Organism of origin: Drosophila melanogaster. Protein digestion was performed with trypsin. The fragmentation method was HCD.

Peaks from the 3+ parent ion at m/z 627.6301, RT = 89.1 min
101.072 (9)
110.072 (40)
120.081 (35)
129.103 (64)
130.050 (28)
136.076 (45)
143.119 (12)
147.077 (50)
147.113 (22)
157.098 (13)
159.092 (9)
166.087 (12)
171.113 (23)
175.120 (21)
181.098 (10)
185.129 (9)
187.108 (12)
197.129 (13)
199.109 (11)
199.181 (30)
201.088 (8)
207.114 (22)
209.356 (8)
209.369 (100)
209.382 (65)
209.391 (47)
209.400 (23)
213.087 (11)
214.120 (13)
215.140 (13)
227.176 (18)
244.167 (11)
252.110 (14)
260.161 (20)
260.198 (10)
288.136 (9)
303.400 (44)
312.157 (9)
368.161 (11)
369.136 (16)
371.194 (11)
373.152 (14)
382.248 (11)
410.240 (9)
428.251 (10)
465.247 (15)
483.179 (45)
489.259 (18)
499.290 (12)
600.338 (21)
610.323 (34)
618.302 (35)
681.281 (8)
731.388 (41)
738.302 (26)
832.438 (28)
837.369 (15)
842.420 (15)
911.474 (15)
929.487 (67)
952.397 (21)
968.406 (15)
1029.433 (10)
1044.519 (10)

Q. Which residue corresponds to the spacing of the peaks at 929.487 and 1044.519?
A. gap=115.032; residue=aspartate (D); residue mass=115.027

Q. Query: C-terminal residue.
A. R = arginine.

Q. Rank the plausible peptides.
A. C[Carbamidomethyl]AHNPTGVDPTLEQWR (0.99)

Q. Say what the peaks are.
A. 175.12 y1+, 489.26 y3+, 618.30 y4+, 731.39 y5+, 832.44 y6+, 929.49 y7+, 465.25 y7++, 1044.52 y8+, 369.14 b3+, 483.18 b4+, 681.28 b6+, 738.30 b7+, 837.37 b8+, 952.40 b9+, 911.47 y7-H2O+, 312.16 VDP internal, 371.19 LEQ internal, 101.07 imm Q, 110.07 imm H, 159.09 imm W

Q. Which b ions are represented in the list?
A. b3, b4, b6, b7, b8 and b9.

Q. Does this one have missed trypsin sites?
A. None.

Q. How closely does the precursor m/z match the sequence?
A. m/z (calc) = 627.6285; error = +2.6 ppm.

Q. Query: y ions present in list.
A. y1, y3, y4, y5, y6, y7 and y8.